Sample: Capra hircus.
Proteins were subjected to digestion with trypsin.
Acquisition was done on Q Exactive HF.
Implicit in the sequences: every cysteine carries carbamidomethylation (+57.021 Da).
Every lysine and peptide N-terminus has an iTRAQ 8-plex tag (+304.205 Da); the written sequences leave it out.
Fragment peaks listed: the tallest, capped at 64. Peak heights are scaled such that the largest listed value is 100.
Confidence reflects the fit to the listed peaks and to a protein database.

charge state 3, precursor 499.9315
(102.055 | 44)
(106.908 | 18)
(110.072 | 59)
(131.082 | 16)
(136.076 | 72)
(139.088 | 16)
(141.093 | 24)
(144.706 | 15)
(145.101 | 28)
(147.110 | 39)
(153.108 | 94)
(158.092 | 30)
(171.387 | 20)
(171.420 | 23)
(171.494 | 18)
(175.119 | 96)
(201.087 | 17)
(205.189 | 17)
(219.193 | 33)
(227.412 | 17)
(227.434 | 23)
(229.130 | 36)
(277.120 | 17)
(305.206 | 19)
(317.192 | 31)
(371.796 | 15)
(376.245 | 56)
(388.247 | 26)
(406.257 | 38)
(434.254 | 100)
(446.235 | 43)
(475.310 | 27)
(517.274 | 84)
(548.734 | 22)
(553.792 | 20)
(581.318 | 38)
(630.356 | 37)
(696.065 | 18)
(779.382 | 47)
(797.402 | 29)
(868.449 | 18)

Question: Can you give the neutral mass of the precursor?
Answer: A neutral mass of 1496.773 Da follows from (m/z − 1.00728) × 3.

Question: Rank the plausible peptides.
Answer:
1) EFESAIAEAAR (confidence 99%)

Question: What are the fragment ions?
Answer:
175.119 → y1
317.192 → y3
446.235 → y4
517.274 → y5
630.356 → y6
434.254 → b1
581.318 → b2
797.402 → b4
158.092 → y1-17
229.130 → y2-17
779.382 → b4-18
406.257 → a1
201.087 → int(AE)
277.120 → int(FE)
102.055 → imm E

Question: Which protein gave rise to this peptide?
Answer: Spliceosome associated factor 3, U4/U6 recycling protein (SART3, A0A452FI92), residues 233 to 243 (other genes whose proteins hold it: 1).

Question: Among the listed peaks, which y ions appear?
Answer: y1, y3, y4, y5 and y6.

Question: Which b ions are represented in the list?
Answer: b1, b2 and b4.